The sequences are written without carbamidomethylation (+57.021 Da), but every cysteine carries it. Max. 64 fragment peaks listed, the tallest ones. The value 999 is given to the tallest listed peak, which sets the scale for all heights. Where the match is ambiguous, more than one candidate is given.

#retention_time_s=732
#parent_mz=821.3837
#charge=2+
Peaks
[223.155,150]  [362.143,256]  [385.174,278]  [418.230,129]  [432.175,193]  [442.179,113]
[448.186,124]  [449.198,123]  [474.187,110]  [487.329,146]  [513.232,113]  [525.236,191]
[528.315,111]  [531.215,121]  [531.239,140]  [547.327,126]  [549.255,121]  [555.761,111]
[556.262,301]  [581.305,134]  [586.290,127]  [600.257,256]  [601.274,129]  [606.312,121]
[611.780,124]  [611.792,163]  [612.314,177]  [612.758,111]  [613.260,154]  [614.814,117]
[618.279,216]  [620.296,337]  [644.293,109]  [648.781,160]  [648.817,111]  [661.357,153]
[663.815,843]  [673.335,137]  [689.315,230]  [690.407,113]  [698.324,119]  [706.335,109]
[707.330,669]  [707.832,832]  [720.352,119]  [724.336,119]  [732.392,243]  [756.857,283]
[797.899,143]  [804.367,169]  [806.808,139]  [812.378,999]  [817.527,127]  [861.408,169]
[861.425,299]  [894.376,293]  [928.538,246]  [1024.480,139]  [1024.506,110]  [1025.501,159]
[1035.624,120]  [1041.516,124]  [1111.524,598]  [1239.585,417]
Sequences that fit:
1. EVSSGASYEAN[Deamidated]KEAAK [almost certain, 98%]
Formula: C68H108N18O29; Calculated mass: 1640.7530 Da; Matched intensity: 55%; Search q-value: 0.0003; Protein match: Uncharacterized protein (EDS130_LOCUS8508, A0A815FEY7); Residues: 17-32; Neutral mass: 1640.753 Da; Residues the ladder does not order: G5-A6, N11-K12, E13-K16
Ion assignments:
418.230 → y(4)+
661.357 → y(6)+
732.392 → y(7)+
861.425 → y(8)+
1024.506 → y(9)+
1111.524 → y(10)+
556.262 → y(10)++
1239.585 → y(12)+
620.296 → y(12)++
663.815 → y(13)++
707.330 → y(14)++
756.857 → y(15)++
531.239 → b(6)+
618.279 → b(7)+
528.315 → y(5)-H2O+
611.780 → y(12)-NH3++
698.324 → y(14)-H2O++
385.174 → b(4)-H2O+
513.232 → b(6)-H2O+
600.257 → b(7)-H2O+
812.378 → precursor-H2O++
707.832 → y(14)++ 13C

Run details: Species: Adineta vaga. The sample: material: whole animal soluble protein extract. Digestion was done with trypsin. Analysis was carried out on timsTOF Pro.